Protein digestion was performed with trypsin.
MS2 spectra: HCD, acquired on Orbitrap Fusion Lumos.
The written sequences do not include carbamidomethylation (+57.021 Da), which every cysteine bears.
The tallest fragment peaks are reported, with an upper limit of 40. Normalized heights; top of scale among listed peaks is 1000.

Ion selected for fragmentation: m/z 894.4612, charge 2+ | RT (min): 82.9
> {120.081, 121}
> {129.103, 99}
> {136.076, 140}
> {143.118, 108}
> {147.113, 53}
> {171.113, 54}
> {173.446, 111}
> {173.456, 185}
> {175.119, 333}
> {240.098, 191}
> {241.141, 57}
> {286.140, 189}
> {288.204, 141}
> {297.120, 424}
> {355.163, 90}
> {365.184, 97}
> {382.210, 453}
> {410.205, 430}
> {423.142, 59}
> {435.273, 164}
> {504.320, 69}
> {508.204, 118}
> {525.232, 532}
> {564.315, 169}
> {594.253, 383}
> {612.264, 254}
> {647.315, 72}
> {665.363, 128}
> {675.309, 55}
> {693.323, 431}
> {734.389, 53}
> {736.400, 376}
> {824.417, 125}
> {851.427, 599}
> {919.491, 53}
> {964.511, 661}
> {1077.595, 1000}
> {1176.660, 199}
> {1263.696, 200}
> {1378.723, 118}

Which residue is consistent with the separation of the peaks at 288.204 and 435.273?
The gap equals 147.069 and corresponds to phenylalanine (F), which has a residue mass of 147.068.

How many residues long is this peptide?
16 amino acid residues.

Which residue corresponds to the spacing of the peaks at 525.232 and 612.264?
The observed gap, 87.032, agrees with the residue mass of serine (S), 87.032.

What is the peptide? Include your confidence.
[-17.0265]-QQGLDSVLLDATEFIR (99%)

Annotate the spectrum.
1077.595,y9
964.511,y8
851.427,y7
525.232,b5
382.210,a4
693.323,b7-H2O
410.205,b4
297.120,b3
594.253,b6-H2O
736.400,y6
175.119,y1
612.264,b6
1263.696,y11
1176.660,y10
240.098,b2
286.140,int GLD
564.315,y4
435.273,y3
288.204,y2
665.363,y5
824.417,b8
120.081,Imm-F
508.204,b5-NH3
1378.723,y12
143.118,int GL-CO
171.113,int GL
919.491,b9-H2O

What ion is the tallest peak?
Ion: y9. m/z: 1077.595. Corresponds to the last 9 residues (LLDATEFIR), charge 1+.

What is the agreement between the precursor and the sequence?
Since the calculated m/z is 894.4623, the error works out to -1.3 ppm.